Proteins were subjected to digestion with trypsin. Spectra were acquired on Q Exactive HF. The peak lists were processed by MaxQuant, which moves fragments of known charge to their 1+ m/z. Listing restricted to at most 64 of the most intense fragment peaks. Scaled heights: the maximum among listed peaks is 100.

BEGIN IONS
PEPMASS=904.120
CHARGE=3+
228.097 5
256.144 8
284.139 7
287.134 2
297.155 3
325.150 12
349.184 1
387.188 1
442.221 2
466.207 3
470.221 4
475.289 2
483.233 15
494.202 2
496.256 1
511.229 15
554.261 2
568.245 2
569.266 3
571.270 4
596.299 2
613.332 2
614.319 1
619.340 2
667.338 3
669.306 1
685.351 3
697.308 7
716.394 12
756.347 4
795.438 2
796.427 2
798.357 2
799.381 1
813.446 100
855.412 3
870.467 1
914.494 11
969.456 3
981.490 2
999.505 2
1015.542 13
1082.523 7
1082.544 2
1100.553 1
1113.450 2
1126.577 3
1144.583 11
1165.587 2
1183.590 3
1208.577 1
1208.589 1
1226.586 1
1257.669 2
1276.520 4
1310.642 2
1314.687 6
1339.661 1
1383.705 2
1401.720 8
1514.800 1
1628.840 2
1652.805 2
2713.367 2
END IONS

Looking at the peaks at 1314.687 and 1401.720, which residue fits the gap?
Observed difference: 87.033. Matching residue: serine (S). Residue mass: 87.032.

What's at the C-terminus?
Lysine, K.

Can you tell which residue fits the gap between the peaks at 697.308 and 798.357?
The interval measures 101.049 and matches threonine (T), residue mass 101.048.

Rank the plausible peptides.
[Acetyl]-ANPWWTGQVNLSGLETTPPGSSQLK
Posterior probability: 0.99

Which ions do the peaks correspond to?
[(475.289, "y4"), (619.340, "y6"), (716.394, "y7"), (813.446, "y8"), (914.494, "y9"), (1015.542, "y10"), (1144.583, "y11"), (1257.669, "y12"), (1314.687, "y13"), (1401.720, "y14"), (1514.800, "y15"), (1628.840, "y16"), (228.097, "b2"), (325.150, "b3"), (511.229, "b4"), (697.308, "b5"), (798.357, "b6"), (795.438, "y8-H2O"), (1126.577, "y11-H2O"), (1383.705, "y14-H2O"), (494.202, "b4-NH3"), (297.155, "a3"), (483.233, "a4"), (256.144, "PW-CO internal"), (284.139, "PW internal"), (287.134, "TGQ internal"), (387.188, "SGLE internal"), (470.221, "PWW internal"), (571.270, "PWWT internal"), (756.347, "PWWTGQ internal")]